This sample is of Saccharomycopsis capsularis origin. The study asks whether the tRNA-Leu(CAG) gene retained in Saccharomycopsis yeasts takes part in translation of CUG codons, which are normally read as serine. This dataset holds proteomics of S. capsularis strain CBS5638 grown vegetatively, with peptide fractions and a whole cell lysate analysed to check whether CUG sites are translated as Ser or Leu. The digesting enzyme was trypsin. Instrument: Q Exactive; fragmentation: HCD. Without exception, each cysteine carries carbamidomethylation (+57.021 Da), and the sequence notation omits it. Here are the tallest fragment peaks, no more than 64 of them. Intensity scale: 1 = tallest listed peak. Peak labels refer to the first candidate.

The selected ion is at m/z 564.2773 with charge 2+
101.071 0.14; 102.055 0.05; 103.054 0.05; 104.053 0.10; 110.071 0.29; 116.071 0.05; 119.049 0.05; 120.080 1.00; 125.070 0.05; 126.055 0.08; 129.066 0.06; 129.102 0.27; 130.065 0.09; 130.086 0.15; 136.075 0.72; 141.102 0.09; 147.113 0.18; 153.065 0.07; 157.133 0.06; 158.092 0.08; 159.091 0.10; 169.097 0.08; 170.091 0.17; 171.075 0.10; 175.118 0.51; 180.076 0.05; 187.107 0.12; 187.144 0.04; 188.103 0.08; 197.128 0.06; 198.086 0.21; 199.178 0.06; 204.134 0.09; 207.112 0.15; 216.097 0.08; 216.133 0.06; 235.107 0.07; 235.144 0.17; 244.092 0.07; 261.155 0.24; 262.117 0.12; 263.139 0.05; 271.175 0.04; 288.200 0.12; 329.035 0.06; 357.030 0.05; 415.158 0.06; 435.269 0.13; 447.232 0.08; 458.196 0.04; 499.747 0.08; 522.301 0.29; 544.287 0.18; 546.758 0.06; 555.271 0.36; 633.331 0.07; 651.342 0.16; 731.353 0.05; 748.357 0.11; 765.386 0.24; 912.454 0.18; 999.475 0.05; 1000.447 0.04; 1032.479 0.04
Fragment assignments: 175.118 y1 +R; 288.200 y2 +I; 435.269 y3 +F; 522.301 y4 +S; 651.342 y5 +E; 765.386 y6 +N; 912.454 y7 +F; 999.475 y8 +S; 216.097 b2 +QS; 158.092 y1-NH3; 271.175 y2-NH3; 633.331 y5-H2O; 748.357 y6-NH3; 198.086 b2-H2O; 101.071 a1; 188.103 a2; 555.271 prec-H2O++; 207.112 SF-CO internal; 235.107 SF internal; 244.092 NE internal; 262.117 FN internal; 102.055 immonium E; 120.080 immonium F
Sequence: QSFNESFIR, almost certain
Chemical formula: C50H74N14O16
Precursor mass error: -0.6 ppm
Share of listed intensity explained: 49%
Bond coverage: 8 of 8
Protein match: Stb3 protein (DASC09_043130, A0AAV5QS64)
Precursor neutral mass: 1126.540 Da